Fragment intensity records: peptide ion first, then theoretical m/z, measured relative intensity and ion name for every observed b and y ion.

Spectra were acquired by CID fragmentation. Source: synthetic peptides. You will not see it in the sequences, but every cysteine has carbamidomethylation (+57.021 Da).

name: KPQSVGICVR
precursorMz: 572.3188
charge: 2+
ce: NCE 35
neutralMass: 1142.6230
mz_values: [175.119, 226.155, 274.187, 299.171, 352.200, 354.214, 434.218, 441.246, 459.745, 485.263, 508.271, 540.314, 547.302, 597.336, 604.324, 703.392, 710.420, 790.424, 870.450, 918.483, 969.519, 1015.535]
intensity_values: [3, 27, 3, 1, 1, 5, 17, 4, 3, 1, 85, 17, 9, 6, 64, 27, 7, 100, 3, 56, 7, 62]
label: ["y1", "b2", "y2", "b6 2+", "y6 2+", "b3", "y3", "b4", "y8 2+", "b9 2+", "y9 2+", "b5", "y4", "b6", "y5", "y6", "b7", "y7", "b8", "y8", "b9", "y9"]

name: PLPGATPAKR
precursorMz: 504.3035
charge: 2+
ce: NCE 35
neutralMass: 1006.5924
mz_values: [175.119, 211.144, 303.214, 308.197, 322.198, 350.709, 365.218, 374.251, 399.235, 417.248, 436.255, 455.777, 471.304, 537.303, 572.352, 634.356, 643.389, 700.410, 705.393, 797.463, 833.488, 910.547]
intensity_values: [1, 5, 1, 1, 1, 1, 1, 4, 100, 1, 1, 3, 2, 1, 1, 4, 1, 1, 1, 16, 1, 1]
label: ["y1", "b2", "y2", "b3", "y6 2+", "y7 2+", "b4", "y3", "y8 2+", "b9 2+", "b5", "y9 2+", "y4", "b6", "y5", "b7", "y6", "y7", "b8", "y8", "b9", "y9"]

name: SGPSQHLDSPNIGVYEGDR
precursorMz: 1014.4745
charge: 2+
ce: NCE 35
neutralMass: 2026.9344
mz_values: [290.146, 329.146, 347.167, 455.207, 457.204, 476.210, 503.733, 511.749, 560.275, 594.263, 617.297, 639.273, 645.807, 661.305, 695.341, 707.347, 717.847, 738.342, 786.376, 795.363, 822.374, 841.394, 850.405, 893.921, 908.447, 909.406, 927.419, 942.448, 970.958, 1006.459, 1022.490, 1119.543, 1120.502, 1206.575, 1233.586, 1290.607, 1321.602, 1389.676, 1434.686, 1552.739, 1571.745, 1681.782, 1699.803, 1738.803, 1786.835, 1853.830]
intensity_values: [1, 1, 7, 1, 2, 6, 1, 1, 1, 13, 1, 24, 1, 2, 1, 22, 1, 6, 16, 43, 57, 6, 2, 1, 11, 33, 1, 25, 5, 2, 4, 63, 28, 100, 27, 4, 64, 19, 37, 5, 24, 9, 1, 1, 2, 10]
label: ["y2", "b4", "y3", "b9 2+", "b5", "y4", "b10 2+", "y9 2+", "y10 2+", "b6", "b12 2+", "y5", "b13 2+", "y12 2+", "b14 2+", "b7", "y13 2+", "y6", "y14 2+", "y7", "b8", "b16 2+", "y15 2+", "y16 2+", "y8", "b9", "b18 2+", "y17 2+", "y18 2+", "b10", "y9", "y10", "b11", "y11", "b12", "b13", "y12", "b14", "y13", "b15", "y14", "b16", "y15", "b17", "y16", "b18"]